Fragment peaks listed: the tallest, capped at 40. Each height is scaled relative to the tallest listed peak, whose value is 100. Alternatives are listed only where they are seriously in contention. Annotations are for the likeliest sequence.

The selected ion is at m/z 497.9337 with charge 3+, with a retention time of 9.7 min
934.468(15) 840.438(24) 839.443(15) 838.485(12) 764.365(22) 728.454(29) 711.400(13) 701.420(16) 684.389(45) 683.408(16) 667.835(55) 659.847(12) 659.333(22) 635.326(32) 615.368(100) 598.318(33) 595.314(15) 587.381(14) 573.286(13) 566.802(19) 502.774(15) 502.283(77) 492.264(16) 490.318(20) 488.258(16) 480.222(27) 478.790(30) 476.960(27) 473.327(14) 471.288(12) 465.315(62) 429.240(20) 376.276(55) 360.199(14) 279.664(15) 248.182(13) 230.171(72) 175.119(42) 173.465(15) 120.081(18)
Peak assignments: [(175.119, "y1 +R"), (360.199, "y3 +GQ"), (488.258, "y4 +Q"), (635.326, "y5 +F"), (764.365, "y6 +E"), (934.468, "y8 +GI"), (279.664, "b3 2+ +[TMT6plex]-GRD"), (429.240, "b6 2+ +GIE"), (502.774, "b7 2+ +F"), (566.802, "b8 2+ +Q"), (595.314, "b9 2+ +G"), (598.318, "b4-NH3"), (711.400, "b5-NH3"), (840.438, "b6-NH3"), (492.264, "precursor-NH3 3+"), (120.081, "imm F"), (230.171, "tag ion")]
Interpretation: [TMT6plex]-GRDGIEFQGQR
Chance of being right: 99%
Mods: a TMT 6/10/11-plex tag on the N-terminus; Molecular formula: C60[13C]4H103N20[15N]O20; Error: -0.0 ppm; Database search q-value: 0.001; Protein: RRM domain-containing protein (CHLRE_01g026450v5, A8HQ72); Species: Chlamydomonas reinhardtii; Observed mass: 1490.779 Da

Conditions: The sample was sourced from Chlamydomonas reinhardtii. Conditions of this sample: material: extracellular vesicles from culture medium. Peptides were generated by digestion with trypsin. Acquired on Orbitrap Fusion with HCD.